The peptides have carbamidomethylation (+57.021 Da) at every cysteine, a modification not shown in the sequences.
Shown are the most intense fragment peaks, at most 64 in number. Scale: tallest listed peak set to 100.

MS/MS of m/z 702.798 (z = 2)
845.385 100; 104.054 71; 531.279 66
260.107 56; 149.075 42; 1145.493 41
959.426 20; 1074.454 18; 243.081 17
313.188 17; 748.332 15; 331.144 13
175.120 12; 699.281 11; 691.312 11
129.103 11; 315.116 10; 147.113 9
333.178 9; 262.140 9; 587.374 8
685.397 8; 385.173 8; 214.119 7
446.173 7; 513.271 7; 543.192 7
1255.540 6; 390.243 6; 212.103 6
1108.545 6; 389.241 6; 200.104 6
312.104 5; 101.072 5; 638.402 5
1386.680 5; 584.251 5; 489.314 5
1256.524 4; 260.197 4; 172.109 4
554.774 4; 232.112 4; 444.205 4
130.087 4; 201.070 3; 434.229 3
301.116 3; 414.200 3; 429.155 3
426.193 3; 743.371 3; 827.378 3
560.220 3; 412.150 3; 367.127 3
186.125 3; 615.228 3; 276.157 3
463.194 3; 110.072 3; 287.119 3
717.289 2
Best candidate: MQADNPGCPTADK (99%)
Formula: C55H89N17O22S2 | Intensity explained: 73% | Bond coverage: 11 of 12 | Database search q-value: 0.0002 | Source protein: Thermophilic serine proteinase (SRIMR7_31970, A0ABY3Z8Z8) | Location: 470-482 | Order not fixed by the main ion series: M1-Q2
Peak assignments:
845.385 100 <y8>; 104.054 71 <Imm-M>; 531.279 66 <y5>
260.107 56 <b2>; 149.075 42 <?>; 1145.493 41 <y11>
959.426 20 <y9>; 1074.454 18 <y10>; 243.081 17 <b2-NH3>
313.188 17 <?>; 748.332 15 <y7>; 331.144 13 <b3>
175.120 12 <?>; 699.281 11 <?>; 691.312 11 <y6>
129.103 11 <y1-H2O>; 315.116 10 <?>; 147.113 9 <y1>
333.178 9 <y3>; 262.140 9 <y2>; 587.374 8 <?>
685.397 8 <?>; 385.173 8 <PTAD internal>; 214.119 7 <?>
446.173 7 <b4>; 513.271 7 <y5-H2O>; 543.192 7 <b5-NH3>
1255.540 6 <y12-H2O>; 390.243 6 <?>; 212.103 6 <NP internal>
1108.545 6 <?>; 389.241 6 <?>; 200.104 6 <QA internal>
312.104 5 <?>; 101.072 5 <Imm-Q>; 638.402 5 <?>
1386.680 5 <?>; 584.251 5 <PGCPTA internal>; 489.314 5 <?>
1256.524 4 <y12-NH3>; 260.197 4 <?>; 172.109 4 <QA-CO internal>
554.774 4 <?>; 232.112 4 <a2>; 444.205 4 <?>
130.087 4 <y1-NH3>; 201.070 3 <?>; 434.229 3 <y4>
301.116 3 <ADN internal>; 414.200 3 <?>; 429.155 3 <NPGC internal>
426.193 3 <?>; 743.371 3 <?>; 827.378 3 <y8-H2O>
560.220 3 <b5>; 412.150 3 <?>; 367.127 3 <?>
186.125 3 <?>; 615.228 3 <?>; 276.157 3 <?>
463.194 3 <?>; 110.072 3 <?>; 287.119 3 <?>
717.289 2 <?>

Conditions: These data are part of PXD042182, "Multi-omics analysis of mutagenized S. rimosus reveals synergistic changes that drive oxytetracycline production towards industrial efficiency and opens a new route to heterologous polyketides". The sample analysed here came from Streptomyces rimosus subsp. rimosus. Conditions of this sample: material: cells. Proteins were proteolysed with trypsin. These spectra were measured on Q Exactive HF. The peak lists were processed by MaxQuant, which moves fragments of known charge to their 1+ m/z.